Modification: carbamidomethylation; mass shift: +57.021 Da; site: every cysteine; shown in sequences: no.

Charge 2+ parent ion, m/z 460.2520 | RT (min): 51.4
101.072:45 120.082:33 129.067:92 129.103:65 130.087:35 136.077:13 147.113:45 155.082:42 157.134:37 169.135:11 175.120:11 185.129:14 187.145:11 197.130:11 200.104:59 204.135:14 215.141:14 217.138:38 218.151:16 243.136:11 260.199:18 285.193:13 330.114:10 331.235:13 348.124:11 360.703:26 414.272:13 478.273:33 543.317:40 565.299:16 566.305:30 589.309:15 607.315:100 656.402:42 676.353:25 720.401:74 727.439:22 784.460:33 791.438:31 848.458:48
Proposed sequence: AGALEM(ox)ALK (99%)
Error: +5.4 ppm; Backbone bonds with an ion: 8 of 8; Precursor neutral mass: 918.489 Da
Ions assigned:
- 101.072: a2
- 129.067: b2
- 129.103: y1-H2O
- 130.087: y1-NH3
- 147.113: y1
- 157.134: internal-AL-CO
- 185.129: internal-AL
- 200.104: b3
- 215.141: internal-LE-CO
- 243.136: internal-LE
- 260.199: y2
- 330.114: internal-EM(ox)A-H2O
- 331.235: y3
- 348.124: internal-EM(ox)A
- 360.703: y6^2
- 414.272: y4-CH4SO
- 478.273: y4
- 543.317: y5-CH4SO
- 589.309: y5-H2O
- 607.315: y5
- 656.402: y6-CH4SO
- 720.401: y6
- 727.439: y7-CH4SO
- 784.460: y8-CH4SO
- 791.438: y7
- 848.458: y8

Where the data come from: The biological material was derived from Homo sapiens. Conditions of this sample: material: saliva; clinical group: healthy. Peptides were generated by digestion with trypsin. These are HCD spectra.